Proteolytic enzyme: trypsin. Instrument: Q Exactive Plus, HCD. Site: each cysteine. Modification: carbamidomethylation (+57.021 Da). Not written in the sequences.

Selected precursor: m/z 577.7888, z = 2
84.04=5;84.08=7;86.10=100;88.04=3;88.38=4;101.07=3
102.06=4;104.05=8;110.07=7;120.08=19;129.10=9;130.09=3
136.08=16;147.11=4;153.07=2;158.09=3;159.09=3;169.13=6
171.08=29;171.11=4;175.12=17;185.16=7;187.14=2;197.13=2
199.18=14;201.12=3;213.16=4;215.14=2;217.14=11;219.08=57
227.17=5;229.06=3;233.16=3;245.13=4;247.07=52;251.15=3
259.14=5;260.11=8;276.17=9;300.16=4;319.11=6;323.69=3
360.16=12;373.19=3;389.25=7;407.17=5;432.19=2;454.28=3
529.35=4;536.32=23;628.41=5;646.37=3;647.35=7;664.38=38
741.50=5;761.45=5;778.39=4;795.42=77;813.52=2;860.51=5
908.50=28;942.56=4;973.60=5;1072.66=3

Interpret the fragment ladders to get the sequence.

Precursor m/z = 577.7888, charge = 2+, neutral mass = 1153.563 Da.

y ladder from the C-terminus, baseline water + proton = 19.018:
y1 175.12: +156.10 = R
y2 276.17: +101.05 = T
y3 389.25: +113.08 = L/I
y4 536.32: +147.07 = F
y5 664.38: +128.06 = Q
y6 795.42: +131.04 = M
y7 908.50: +113.08 = L/I
Intact peptide (MH+) less the final y ion: 246.07 = possibly D + M

For the b series, read from the N-terminus and start from a proton (1.007):
b2 247.07: +246.06 = possibly D + M
b3 360.16: +113.09 = L/I

The steps fix <gap 246.06>LMQFLTR, where a mass stands for residues that they leave open. Leu and Ile weigh the same, so both are written L.

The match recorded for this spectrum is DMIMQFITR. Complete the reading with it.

246.06 = DM (calculated 246.067)
Calculated mass 1153.562 Da; observed 1153.563 Da.

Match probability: 99%
Annotated peaks: imm Q-17 84.04, imm L/I 86.10, a1 88.04, imm Q 101.07, imm M 104.05, imm F 120.08, y1-17 158.09, y1 175.12, int. IT-28 187.14, int. IT-18 197.13, int. IT 215.14, int. MI-28 217.14, a2 219.08, b2-18 229.06, int. MI 245.13, b2 247.07, y2-17 259.14, int. MQ 260.11, y2 276.17, y5-18^2 323.69, b3 360.16, int. IMQ 373.19, y3 389.25, int. MQF 407.17, y4 536.32, y5-18 646.37, y5-17 647.35, y5 664.38, y6-17 778.39, y6 795.42, y7 908.50